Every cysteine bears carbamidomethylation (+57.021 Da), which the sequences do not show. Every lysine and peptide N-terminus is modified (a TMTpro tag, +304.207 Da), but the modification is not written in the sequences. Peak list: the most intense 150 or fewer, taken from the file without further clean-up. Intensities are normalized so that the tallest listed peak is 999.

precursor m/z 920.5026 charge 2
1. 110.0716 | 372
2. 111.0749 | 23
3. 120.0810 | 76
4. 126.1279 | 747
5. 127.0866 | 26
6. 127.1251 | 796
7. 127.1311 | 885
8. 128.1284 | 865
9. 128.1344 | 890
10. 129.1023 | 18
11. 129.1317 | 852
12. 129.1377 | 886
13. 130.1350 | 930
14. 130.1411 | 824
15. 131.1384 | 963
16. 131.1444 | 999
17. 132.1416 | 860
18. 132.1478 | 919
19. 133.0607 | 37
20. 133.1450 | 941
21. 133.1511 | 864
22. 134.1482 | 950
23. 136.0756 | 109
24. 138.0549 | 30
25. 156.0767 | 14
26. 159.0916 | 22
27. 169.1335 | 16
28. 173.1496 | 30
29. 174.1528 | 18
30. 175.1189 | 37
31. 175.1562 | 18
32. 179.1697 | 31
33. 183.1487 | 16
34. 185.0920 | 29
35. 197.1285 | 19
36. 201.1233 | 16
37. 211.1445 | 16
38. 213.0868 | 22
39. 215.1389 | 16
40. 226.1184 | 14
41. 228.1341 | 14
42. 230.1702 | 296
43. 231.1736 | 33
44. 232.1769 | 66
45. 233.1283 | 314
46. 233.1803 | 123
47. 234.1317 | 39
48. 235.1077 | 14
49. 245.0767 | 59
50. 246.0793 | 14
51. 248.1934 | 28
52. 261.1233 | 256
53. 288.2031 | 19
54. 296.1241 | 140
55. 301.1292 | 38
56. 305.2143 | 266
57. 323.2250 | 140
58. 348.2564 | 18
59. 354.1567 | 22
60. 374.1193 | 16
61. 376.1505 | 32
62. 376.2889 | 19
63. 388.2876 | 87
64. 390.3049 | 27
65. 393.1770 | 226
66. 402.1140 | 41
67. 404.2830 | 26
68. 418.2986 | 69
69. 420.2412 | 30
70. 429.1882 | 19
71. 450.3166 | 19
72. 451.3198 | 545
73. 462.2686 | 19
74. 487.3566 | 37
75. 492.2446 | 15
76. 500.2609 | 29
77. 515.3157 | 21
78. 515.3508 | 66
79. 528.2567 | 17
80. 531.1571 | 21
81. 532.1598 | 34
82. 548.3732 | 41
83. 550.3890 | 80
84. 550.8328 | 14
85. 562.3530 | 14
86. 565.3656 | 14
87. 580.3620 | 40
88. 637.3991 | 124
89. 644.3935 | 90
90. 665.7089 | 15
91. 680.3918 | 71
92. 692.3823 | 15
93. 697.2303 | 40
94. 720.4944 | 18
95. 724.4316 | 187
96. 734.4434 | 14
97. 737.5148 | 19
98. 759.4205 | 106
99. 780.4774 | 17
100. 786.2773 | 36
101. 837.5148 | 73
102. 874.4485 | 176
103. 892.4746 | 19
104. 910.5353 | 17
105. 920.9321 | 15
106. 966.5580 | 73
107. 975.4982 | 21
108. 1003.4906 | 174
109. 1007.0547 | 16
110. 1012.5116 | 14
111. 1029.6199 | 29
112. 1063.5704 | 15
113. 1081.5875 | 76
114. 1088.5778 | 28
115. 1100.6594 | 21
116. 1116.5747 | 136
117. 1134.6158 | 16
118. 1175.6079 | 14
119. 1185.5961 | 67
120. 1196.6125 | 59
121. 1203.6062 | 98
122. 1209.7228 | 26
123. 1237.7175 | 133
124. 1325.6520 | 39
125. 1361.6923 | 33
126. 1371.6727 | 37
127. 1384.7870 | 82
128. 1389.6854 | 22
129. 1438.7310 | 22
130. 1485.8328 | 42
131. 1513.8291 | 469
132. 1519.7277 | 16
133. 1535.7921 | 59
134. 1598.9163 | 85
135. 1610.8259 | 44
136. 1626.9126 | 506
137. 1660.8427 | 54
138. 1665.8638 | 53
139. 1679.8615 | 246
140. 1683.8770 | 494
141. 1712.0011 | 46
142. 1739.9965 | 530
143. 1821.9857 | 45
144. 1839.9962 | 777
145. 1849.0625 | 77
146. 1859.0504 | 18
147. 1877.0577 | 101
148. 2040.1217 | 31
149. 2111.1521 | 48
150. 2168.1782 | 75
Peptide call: PLEDDELSWK (prob. 99%)
Modified residues: only the fixed ones
Precursor mass error: -0.3 ppm
Bonds covered: 9 of 9
Species: Python bivittatus
Measured neutral mass: 1838.991 Da
Residues whose order the peaks leave open: none
Fragment assignments: [(126.1279, "reporter ion"), (127.1251, "reporter ion"), (127.1311, "reporter ion"), (128.1284, "reporter ion"), (128.1344, "reporter ion"), (129.1317, "reporter ion"), (129.1377, "reporter ion"), (130.1350, "reporter ion"), (130.1411, "reporter ion"), (131.1384, "reporter ion"), (131.1444, "reporter ion"), (132.1416, "reporter ion"), (132.1478, "reporter ion"), (133.1450, "reporter ion"), (133.1511, "reporter ion"), (134.1482, "reporter ion"), (159.0916, "Imm-W"), (305.2143, "intact tag"), (451.3198, "y1"), (487.3566, "a2"), (515.3508, "b2"), (637.3991, "y2"), (644.3935, "b3"), (724.4316, "y3"), (759.4205, "b4"), (837.5148, "y4"), (874.4485, "b5"), (966.5580, "y5"), (975.4982, "a6"), (1003.4906, "b6"), (1063.5704, "y6-H2O"), (1081.5875, "y6"), (1088.5778, "a7"), (1116.5747, "b7"), (1175.6079, "a8"), (1185.5961, "b8-H2O"), (1196.6125, "y7"), (1203.6062, "b8"), (1325.6520, "y8"), (1361.6923, "a9"), (1371.6727, "b9-H2O"), (1389.6854, "b9"), (1438.7310, "y9"), (1839.9962, "p")]

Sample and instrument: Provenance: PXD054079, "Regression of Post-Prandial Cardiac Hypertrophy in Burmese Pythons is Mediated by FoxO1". The sample was taken from Python bivittatus. The sample: material: heart ventricle tissue; mixed: pooled feeding timepoints (TMT multiplex). Peptides were produced with trypsin as the protease. Instrument used: Q Exactive HF-X. Fragments with a clear isotope pattern were recalculated as singly charged ions.